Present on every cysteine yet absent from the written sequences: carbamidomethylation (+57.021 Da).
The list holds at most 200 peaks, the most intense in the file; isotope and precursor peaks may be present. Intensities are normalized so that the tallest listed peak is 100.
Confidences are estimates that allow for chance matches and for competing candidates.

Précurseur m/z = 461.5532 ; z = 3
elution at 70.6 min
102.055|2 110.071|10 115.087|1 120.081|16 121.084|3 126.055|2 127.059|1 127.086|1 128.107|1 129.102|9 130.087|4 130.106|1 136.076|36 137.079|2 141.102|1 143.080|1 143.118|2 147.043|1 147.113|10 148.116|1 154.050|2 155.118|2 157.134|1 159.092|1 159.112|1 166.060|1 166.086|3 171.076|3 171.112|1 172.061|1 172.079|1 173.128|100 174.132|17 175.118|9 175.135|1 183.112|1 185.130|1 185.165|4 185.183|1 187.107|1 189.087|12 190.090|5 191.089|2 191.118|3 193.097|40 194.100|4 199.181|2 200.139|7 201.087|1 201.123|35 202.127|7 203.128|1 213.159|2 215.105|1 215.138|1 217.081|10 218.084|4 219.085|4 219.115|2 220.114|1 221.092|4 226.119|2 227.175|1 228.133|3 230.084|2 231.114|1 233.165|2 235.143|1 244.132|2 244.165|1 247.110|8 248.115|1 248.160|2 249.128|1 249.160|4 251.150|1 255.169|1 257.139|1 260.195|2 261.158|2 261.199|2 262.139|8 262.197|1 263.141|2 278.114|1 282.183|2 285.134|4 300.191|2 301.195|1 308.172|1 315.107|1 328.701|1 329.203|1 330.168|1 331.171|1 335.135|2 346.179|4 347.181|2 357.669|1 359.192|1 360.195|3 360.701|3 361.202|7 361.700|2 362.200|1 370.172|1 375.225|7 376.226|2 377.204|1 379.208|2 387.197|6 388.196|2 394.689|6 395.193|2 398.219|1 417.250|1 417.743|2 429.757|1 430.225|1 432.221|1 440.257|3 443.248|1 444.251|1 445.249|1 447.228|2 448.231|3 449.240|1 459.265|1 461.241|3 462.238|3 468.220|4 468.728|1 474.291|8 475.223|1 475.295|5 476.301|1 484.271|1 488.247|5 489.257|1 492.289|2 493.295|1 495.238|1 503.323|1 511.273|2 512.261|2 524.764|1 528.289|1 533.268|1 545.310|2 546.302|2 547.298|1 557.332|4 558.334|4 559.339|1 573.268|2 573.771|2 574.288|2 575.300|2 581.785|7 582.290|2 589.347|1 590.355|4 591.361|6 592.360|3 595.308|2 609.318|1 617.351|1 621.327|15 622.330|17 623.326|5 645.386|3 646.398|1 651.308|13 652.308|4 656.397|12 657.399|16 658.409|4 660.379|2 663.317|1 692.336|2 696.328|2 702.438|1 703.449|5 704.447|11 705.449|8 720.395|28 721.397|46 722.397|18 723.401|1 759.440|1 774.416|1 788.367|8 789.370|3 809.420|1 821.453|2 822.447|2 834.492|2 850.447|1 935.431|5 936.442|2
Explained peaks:
110.071: imm(H)
120.081: imm(F)
121.084: imm(F) isotope
136.076: imm(Y)
137.079: imm(Y) isotope
175.118: y1
193.097: a2
194.100: a2 isotope
221.092: b2
335.135: b3
357.669: b6-H2O++
370.172: y3-NH3
387.197: y3
394.689: y6++
395.193: y6++ isotope
398.219: int(LFH)
468.220: y7++
488.247: y4
512.261: int(NLFH)
524.764: y8++
573.268: y9-NH3++
573.771: y9-NH3++ isotope
581.785: y9++
582.290: y9++ isotope
651.308: y5
652.308: y5 isotope
663.317: y10++
788.367: y6
789.370: y6 isotope
935.431: y7
936.442: y7 isotope
Assignment: GYNLFHYTPDR
Confidence: 99%
PTMs: none; Calculated mass: 1381.6415 Da; Precursor mass error: -2.7 ppm; Intensity explained: 23%; Bonds covered: 9 of 10; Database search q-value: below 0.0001; From protein: Glutathione synthetase (gshB, Q1MMH4); Observed mass: 1381.638 Da; Order taken from the database: P9-D10

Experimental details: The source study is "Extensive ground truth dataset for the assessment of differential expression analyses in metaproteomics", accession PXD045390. Protease used: trypsin. Precursors were fragmented using HCD; instrument: Orbitrap Exploris 480.